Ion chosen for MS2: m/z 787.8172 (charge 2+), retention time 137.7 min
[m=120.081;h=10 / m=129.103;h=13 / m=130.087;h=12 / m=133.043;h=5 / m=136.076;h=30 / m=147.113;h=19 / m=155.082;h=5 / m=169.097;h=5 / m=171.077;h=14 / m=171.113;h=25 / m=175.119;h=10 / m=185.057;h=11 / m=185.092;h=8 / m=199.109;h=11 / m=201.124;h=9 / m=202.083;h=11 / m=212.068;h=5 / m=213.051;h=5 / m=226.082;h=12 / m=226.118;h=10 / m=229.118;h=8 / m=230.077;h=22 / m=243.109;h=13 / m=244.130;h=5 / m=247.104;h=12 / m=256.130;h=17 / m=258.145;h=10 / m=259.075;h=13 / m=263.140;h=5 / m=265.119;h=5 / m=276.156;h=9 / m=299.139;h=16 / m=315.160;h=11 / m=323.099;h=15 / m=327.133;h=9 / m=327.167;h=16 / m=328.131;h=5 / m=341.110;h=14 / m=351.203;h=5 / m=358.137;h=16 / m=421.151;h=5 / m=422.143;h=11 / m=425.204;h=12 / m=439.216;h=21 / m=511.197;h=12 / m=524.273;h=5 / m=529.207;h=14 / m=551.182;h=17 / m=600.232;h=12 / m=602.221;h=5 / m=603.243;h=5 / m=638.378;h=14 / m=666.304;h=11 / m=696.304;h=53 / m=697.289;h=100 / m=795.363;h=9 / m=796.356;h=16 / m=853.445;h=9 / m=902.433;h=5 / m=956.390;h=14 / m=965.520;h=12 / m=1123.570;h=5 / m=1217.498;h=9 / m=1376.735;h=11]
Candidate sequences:
* DNQN(deam)FC(cam)VPC(cam)YEK, probability 99%
Modified residues: deamidation on N4, carbamidomethylation on C6 and carbamidomethylation on C9; Chemical formula: C66H95N17O24S2; Calculated monoisotopic mass: 1573.6177 Da; Precursor mass error: +1.3 ppm; Bonds covered: 6 of 11; From protein: Four and a half LIM domains protein 2 (FHL2, Q14192); Protein positions: 145-156; Neutral mass: 1573.620 Da
Annotated peaks:
120.081 → imm. F
129.103 → y1-H2O
130.087 → y1-NH3
133.043 → imm. C(cam)
136.076 → imm. Y
147.113 → y1
202.083 → a2
212.068 → b2-H2O
213.051 → b2-NH3
230.077 → b2
258.145 → y2-H2O
276.156 → y2
341.110 → b3-NH3
358.137 → b3
421.151 → internal PC(cam)Y
439.216 → y3
602.221 → b5-H2O
696.304 → y5
1217.498 → y9

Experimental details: Species of origin: Homo sapiens. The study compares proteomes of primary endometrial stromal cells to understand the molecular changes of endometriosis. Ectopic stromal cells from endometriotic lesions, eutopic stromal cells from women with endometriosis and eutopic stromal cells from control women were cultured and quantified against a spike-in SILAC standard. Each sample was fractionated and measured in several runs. Experimental condition: material: eutopic endometrial stromal cells; clinical group: control (no endometriosis); method: SILAC spike-in standard, Q Exactive LC-MS/MS. Protein cleavage by trypsin. Peptide fragmentation: HCD.